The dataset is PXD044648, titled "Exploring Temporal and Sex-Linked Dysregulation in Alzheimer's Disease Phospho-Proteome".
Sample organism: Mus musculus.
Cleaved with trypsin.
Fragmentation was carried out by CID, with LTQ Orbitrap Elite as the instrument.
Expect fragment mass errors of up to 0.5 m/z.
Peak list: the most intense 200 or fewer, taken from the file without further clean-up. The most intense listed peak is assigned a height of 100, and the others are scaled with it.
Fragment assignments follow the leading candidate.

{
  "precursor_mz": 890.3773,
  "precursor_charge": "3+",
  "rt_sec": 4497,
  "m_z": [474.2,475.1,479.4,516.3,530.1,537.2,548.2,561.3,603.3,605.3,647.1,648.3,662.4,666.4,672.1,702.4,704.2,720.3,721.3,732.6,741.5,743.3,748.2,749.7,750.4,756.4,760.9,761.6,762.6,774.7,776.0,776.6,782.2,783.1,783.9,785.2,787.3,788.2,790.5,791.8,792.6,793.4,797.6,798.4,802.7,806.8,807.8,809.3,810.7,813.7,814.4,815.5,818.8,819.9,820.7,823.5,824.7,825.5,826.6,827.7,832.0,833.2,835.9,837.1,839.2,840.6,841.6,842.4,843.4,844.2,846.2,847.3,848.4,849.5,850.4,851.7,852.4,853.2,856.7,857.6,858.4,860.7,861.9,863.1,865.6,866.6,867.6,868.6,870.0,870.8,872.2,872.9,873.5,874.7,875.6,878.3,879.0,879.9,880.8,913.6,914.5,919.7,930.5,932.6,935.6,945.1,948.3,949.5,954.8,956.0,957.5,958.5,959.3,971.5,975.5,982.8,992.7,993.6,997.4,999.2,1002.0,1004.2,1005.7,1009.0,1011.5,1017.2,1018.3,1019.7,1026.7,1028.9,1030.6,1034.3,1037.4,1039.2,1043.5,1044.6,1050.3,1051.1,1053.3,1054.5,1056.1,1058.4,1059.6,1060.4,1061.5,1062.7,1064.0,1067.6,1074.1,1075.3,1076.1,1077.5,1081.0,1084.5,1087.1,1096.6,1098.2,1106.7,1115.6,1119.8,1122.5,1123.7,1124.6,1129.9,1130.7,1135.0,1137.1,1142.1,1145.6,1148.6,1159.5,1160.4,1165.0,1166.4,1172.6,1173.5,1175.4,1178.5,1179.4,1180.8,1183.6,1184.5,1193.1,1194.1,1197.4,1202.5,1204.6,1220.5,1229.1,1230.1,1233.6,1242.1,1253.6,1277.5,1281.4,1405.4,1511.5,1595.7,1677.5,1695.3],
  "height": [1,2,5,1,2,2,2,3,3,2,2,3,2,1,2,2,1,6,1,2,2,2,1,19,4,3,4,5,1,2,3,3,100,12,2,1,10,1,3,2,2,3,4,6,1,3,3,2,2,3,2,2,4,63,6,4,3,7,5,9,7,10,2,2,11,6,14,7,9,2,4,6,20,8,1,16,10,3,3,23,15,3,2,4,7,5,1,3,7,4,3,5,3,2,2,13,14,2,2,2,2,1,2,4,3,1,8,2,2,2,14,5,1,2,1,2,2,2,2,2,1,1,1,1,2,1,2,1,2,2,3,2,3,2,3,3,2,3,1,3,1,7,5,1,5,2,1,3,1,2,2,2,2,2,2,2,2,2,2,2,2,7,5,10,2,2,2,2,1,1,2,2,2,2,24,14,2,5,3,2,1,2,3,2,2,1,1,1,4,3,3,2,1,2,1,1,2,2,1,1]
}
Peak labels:
ion	m/z
y19^3+ or y20-H3PO4^3+	749.7
y20^3+	782.2
y14^2+	787.3
y21^3+	819.9
y15^2+	851.7
y20^2+	1172.6
y10	1178.5
y10 isotope	1179.4
b21-H3PO4^2+	1193.1
Top hit: LVLPM(ox)DDS(ph)EPALNSLDDTRHS(ph)PA
Match confidence: moderate
Could also be: LVLPM(ox)DDS(ph)EPALNS(ph)LDDTRHSPA [very weak]; LVLPM(ox)DDS(ph)EPALNSLDDT(ph)RHSPA [very weak]; LVLPM(ox)DDSEPALNS(ph)LDDTRHS(ph)PA [very weak]
The doubt is over which residue is modified.
Protein's organism: Mus musculus
Measured neutral mass: 2668.110 Da